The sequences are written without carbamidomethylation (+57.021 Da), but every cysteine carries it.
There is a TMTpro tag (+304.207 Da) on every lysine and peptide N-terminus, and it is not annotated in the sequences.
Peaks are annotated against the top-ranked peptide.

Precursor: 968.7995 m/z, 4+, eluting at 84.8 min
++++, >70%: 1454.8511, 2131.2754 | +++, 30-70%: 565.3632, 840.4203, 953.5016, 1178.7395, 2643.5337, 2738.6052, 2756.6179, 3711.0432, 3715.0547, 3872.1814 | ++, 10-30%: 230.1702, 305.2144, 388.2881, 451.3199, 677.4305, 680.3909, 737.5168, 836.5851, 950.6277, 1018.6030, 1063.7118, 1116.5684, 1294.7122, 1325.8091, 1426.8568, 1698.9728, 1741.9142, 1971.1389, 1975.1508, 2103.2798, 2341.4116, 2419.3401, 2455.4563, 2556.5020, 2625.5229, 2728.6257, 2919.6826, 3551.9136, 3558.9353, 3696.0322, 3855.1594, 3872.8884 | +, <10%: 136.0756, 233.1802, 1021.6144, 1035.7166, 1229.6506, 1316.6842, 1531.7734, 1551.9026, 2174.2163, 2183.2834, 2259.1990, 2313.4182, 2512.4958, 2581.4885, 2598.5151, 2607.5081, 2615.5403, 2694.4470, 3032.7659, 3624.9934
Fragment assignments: 451.3199 [y1]; 565.3632 [y2]; 680.3909 [y3]; 840.4203 [y4]; 953.5016 [y5]; 1116.5684 [y6]; 1229.6506 [y7]; 1316.6842 [y8]; 1531.7734 [y10]; 1741.9142 [y12]; 2174.2163 [y13]; 2694.4470 [y17]; 737.5168 [b1]; 836.5851 [b2]; 950.6277 [b3]; 1063.7118 [b4]; 1178.7395 [b5]; 1325.8091 [b6]; 1454.8511 [b7]; 1551.9026 [b8]; 1698.9728 [b9]; 2131.2754 [b10]; 2341.4116 [b12]; 2455.4563 [b13]; 2556.5020 [b14]; 2643.5337 [b15]; 2756.6179 [b16]; 2919.6826 [b17]; 3032.7659 [b18]; 2625.5229 [b15-H2O]; 2738.6052 [b16-H2O]; 1035.7166 [a4]; 1426.8568 [a7]; 2103.2798 [a10]; 2313.4182 [a12]; 2615.5403 [a15]; 2728.6257 [a16]; 3872.1814 [p]; 677.4305 [internal PFK]; 136.0756 [imm Y]; 305.2144 [cleaved tag]
Candidate sequences:
* KVNIDFEPFKPINTSLYLCDNK [99%]
Mods: only the fixed ones; Calculated monoisotopic mass: 3871.1700 Da; Precursor mass error: -0.3 ppm; Intensity explained: 75%; Backbone bonds with an ion: 20 of 21; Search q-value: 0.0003; Source protein: Eukaryotic peptide chain release factor subunit 1 (Etf1, Q5U2Q7); Protein positions: 109-130; Protein's organism: Rattus norvegicus

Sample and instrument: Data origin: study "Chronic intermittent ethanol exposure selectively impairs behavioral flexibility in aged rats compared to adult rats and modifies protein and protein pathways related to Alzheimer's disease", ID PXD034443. The origin of the sample is Rattus norvegicus. Recorded for this sample: material: hippocampus; time: aged (70 weeks old at start); tmt mix: ethanol gavage and water gavage rats; fraction: 18. enzyme=trypsin. The mass spectrometer was Q Exactive HF.